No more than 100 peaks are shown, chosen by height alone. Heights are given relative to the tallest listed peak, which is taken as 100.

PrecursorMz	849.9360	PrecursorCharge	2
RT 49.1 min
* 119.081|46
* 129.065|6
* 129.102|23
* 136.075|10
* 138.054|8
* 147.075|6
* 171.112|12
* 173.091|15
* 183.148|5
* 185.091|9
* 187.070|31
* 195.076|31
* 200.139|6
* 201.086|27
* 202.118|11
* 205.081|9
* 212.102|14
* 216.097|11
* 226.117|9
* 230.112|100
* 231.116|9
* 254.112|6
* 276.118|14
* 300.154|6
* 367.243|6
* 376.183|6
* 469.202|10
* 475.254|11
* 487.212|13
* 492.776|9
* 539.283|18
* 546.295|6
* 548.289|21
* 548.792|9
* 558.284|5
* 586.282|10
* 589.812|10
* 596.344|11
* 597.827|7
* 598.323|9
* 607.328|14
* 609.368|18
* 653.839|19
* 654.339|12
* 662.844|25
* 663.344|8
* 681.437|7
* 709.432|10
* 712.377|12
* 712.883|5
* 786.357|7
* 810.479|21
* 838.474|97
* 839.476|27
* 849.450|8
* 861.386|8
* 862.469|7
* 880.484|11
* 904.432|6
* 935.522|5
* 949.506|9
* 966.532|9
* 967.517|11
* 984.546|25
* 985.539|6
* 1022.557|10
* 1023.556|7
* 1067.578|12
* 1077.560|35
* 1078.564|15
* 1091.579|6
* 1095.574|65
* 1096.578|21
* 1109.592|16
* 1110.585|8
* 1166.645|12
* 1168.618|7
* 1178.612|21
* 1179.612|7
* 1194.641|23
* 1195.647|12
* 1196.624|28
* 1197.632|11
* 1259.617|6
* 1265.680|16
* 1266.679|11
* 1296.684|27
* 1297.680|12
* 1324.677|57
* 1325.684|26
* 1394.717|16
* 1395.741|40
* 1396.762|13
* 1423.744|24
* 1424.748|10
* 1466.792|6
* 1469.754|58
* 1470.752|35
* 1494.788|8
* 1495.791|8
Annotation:
171.112: internal VA
173.091: internal AE-CO
185.091: internal PS
187.070: y2-H2O+
201.086: internal AE
202.118: a2+
205.081: y2+
212.102: b2-H2O+
216.097: internal SQ
226.117: internal QP
230.112: b2+
231.116: b2+ isotope
276.118: y3+
300.154: internal VAE
367.243: internal PIR
487.212: internal PSSSQ
546.295: b10-H2O++
586.282: internal PSSSQV
589.812: b11-H2O++
596.344: b5+
609.368: internal PIRIE
653.839: b12-H2O++
654.339: b12-H2O++ isotope
662.844: b12++
663.344: b12++ isotope
681.437: a6+
709.432: b6+
712.377: b13++
712.883: b13++ isotope
810.479: a7+
838.474: b7+
839.476: b7+ isotope
861.386: y9+
935.522: b8+
1022.557: b9+
1023.556: b9+ isotope
1091.579: b10-H2O+
1109.592: b10+
1178.612: b11-H2O+
1179.612: b11-H2O+ isotope
1196.624: b11+
1197.632: b11+ isotope
1259.617: y12+
1296.684: a12+
1297.680: a12+ isotope
1324.677: b12+
1325.684: b12+ isotope
1423.744: b13+
1424.748: b13+ isotope
1466.792: a14+
1469.754: y14+
1470.752: y14+ isotope
1494.788: b14+
1495.791: b14+ isotope
Putative IDs:
#1 TQPIRIEPSSSQVAEG (confidence 0.99)
Calculated mass: 1697.8584 Da
Backbone bonds with an ion: 12 of 15
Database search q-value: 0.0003
Protein match: Basement membrane-specific heparan sulfate proteoglycan core protein (HSPG2, P98160)
Protein positions: 2340-2355
Neutral mass: 1697.857 Da
Stretches of unproven order: T1-Q2, P3-I4, E15-G16

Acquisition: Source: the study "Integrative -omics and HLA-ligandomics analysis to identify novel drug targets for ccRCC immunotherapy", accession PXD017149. This one is from Homo sapiens. Sample conditions: material: tumor tissue; clinical group: clear cell renal cell carcinoma; extract: HLA class II peptides (Tü39 and L243 immunoprecipitation). No protease was used to prepare these peptides. Mass spectrometer LTQ Orbitrap, fragmentation HCD.